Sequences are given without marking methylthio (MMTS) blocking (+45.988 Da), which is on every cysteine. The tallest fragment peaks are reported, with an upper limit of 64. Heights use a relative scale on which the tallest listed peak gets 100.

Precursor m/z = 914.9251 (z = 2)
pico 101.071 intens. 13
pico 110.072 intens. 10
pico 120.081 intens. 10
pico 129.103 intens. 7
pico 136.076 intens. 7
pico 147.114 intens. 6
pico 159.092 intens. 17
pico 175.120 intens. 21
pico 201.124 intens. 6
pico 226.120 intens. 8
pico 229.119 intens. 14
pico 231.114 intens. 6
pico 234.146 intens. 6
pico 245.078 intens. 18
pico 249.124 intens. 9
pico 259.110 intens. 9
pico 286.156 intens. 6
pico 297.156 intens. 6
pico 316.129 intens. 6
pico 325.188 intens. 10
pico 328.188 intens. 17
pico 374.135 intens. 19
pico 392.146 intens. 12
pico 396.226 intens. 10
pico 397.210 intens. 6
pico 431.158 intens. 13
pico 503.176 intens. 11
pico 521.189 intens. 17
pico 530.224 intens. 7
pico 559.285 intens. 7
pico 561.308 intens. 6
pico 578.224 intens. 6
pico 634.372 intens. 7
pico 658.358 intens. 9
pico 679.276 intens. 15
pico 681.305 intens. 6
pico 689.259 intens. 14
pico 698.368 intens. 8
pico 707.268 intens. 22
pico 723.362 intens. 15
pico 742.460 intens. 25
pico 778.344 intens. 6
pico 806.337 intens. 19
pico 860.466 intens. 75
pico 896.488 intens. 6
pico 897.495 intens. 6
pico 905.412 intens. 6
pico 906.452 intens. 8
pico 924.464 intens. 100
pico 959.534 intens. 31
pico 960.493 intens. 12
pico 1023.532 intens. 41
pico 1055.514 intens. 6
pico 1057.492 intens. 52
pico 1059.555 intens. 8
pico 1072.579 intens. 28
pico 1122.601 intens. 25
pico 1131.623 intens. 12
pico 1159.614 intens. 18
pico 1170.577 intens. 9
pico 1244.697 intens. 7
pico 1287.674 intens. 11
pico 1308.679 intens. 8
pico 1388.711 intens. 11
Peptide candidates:
#1 EFDEWVVPEHM(ox)LGPK (confidence 90%)
Modifications: oxidation on M11 | Theoretical neutral mass: 1827.8502 Da | Mass error: -7.9 ppm | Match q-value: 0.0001 | Measured neutral mass: 1827.836 Da
Annotation:
pico 101.071 intens. 13 (?)
pico 110.072 intens. 10 (imm(H))
pico 120.081 intens. 10 (imm(F))
pico 129.103 intens. 7 (y1-H2O)
pico 136.076 intens. 7 (?)
pico 147.114 intens. 6 (y1)
pico 159.092 intens. 17 (imm(W))
pico 175.120 intens. 21 (?)
pico 201.124 intens. 6 (?)
pico 226.120 intens. 8 (?)
pico 229.119 intens. 14 (?)
pico 231.114 intens. 6 (?)
pico 234.146 intens. 6 (?)
pico 245.078 intens. 18 (?)
pico 249.124 intens. 9 (a2)
pico 259.110 intens. 9 (b2-H2O)
pico 286.156 intens. 6 (?)
pico 297.156 intens. 6 (?)
pico 316.129 intens. 6 (?)
pico 325.188 intens. 10 (?)
pico 328.188 intens. 17 (?)
pico 374.135 intens. 19 (b3-H2O)
pico 392.146 intens. 12 (b3)
pico 396.226 intens. 10 (?)
pico 397.210 intens. 6 (?)
pico 431.158 intens. 13 (internal DEW)
pico 503.176 intens. 11 (b4-H2O)
pico 521.189 intens. 17 (b4)
pico 530.224 intens. 7 (internal DEWV)
pico 559.285 intens. 7 (?)
pico 561.308 intens. 6 (y5)
pico 578.224 intens. 6 (internal FDEW)
pico 634.372 intens. 7 (y6-CH4SO)
pico 658.358 intens. 9 (?)
pico 679.276 intens. 15 (a5)
pico 681.305 intens. 6 (internal PEHM(ox)LG)
pico 689.259 intens. 14 (b5-H2O)
pico 698.368 intens. 8 (y6)
pico 707.268 intens. 22 (b5)
pico 723.362 intens. 15 (?)
pico 742.460 intens. 25 (?)
pico 778.344 intens. 6 (a6)
pico 806.337 intens. 19 (b6)
pico 860.466 intens. 75 (y8-CH4SO)
pico 896.488 intens. 6 (?)
pico 897.495 intens. 6 (?)
pico 905.412 intens. 6 (b7)
pico 906.452 intens. 8 (y8-H2O)
pico 924.464 intens. 100 (y8)
pico 959.534 intens. 31 (y9-CH4SO)
pico 960.493 intens. 12 (?)
pico 1023.532 intens. 41 (y9)
pico 1055.514 intens. 6 (?)
pico 1057.492 intens. 52 (?)
pico 1059.555 intens. 8 (?)
pico 1072.579 intens. 28 (?)
pico 1122.601 intens. 25 (y10)
pico 1131.623 intens. 12 (?)
pico 1159.614 intens. 18 (?)
pico 1170.577 intens. 9 (?)
pico 1244.697 intens. 7 (?)
pico 1287.674 intens. 11 (?)
pico 1308.679 intens. 8 (y11)
pico 1388.711 intens. 11 (?)

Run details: The sample was sourced from Saccharomyces cerevisiae. The sample: material: mitochondria; method: Orbitrap Exploris 480, DDA positive mode. Proteolytic enzyme: trypsin.